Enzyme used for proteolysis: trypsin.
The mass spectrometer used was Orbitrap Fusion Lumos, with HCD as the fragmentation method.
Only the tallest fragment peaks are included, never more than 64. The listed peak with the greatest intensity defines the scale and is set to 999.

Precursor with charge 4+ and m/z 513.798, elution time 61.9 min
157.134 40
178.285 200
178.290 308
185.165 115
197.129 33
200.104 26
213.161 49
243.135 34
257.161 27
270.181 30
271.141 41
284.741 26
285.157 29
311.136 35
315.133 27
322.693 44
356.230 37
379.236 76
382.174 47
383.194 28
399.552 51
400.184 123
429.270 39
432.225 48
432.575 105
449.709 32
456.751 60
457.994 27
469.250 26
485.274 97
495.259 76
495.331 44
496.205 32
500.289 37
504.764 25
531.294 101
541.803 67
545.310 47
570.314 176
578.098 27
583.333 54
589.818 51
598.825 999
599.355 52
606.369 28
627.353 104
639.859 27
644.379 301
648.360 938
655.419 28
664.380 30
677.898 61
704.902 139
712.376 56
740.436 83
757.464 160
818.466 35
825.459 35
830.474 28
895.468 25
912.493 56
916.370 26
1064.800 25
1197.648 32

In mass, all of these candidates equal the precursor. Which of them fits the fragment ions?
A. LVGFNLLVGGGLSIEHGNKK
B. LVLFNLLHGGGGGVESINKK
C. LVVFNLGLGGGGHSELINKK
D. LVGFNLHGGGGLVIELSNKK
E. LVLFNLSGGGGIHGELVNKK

A, sequence LVGFNLLVGGGLSIEHGNKK. b and y ion matches: 18 for A, 2 for B, 5 for C, 8 for D and 1 for E.

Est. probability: 99%
Fragment annotation: y5 = 583.333, y6 +E = 712.376, y7 +I = 825.459, y8 +S = 912.493, y8(2+) = 456.751, y10(2+) +GL = 541.803, y11(2+) +G = 570.314, y12(2+) +G = 598.825, y12(3+) = 399.552, y13(2+) +V = 648.360, y13(3+) = 432.575, y14(2+) +L = 704.902, y16(2+) +NL = 818.466, b2 +LV = 213.161, b3 +G = 270.181, b5 +FN = 531.294, b6 +L = 644.379, b7 +L = 757.464, y8-NH3 = 895.468, y12-H2O(2+) = 589.818, b6-NH3 = 627.353, b7-NH3 = 740.436, a2 = 185.165, int(IE) = 243.135, int(VGGG) = 271.141, int(GGGL) = 285.157, int(GFNL) = 432.225